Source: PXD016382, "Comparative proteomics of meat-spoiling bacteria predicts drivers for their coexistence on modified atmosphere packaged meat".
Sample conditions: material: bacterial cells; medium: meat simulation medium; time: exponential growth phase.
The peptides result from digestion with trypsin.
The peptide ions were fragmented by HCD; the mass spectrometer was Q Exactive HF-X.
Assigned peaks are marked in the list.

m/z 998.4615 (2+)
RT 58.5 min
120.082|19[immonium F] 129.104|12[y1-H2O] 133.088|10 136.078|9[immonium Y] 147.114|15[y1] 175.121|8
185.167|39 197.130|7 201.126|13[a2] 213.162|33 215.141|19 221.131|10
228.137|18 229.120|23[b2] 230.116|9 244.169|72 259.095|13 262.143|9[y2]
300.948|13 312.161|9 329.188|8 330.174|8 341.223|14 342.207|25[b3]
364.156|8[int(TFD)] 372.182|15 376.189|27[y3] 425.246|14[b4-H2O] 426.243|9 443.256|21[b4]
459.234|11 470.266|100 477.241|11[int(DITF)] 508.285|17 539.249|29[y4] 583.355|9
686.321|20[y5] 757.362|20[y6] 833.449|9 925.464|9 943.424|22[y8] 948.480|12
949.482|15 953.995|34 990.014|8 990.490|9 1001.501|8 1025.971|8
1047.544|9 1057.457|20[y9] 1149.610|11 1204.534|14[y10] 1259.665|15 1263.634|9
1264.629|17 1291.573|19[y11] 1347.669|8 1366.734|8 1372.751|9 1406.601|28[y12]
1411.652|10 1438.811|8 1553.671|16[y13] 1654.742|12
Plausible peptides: {"LDITFDSFNGEAFYNDK": "very strong"}
Mods: none
Calculated mass: 1994.8898 Da
Precursor mass error: +9.3 ppm
Backbone bonds with an ion: 14 of 16
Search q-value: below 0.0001
Precursor neutral mass: 1994.908 Da
Probably co-isolated: VIEELM(ox)DTVDSYIPEPK (2+), giving b2 213.162, y2 244.169, y4 470.266, y5 583.355, y7 833.449, y8 948.480, y9 1047.544, b12 1411.652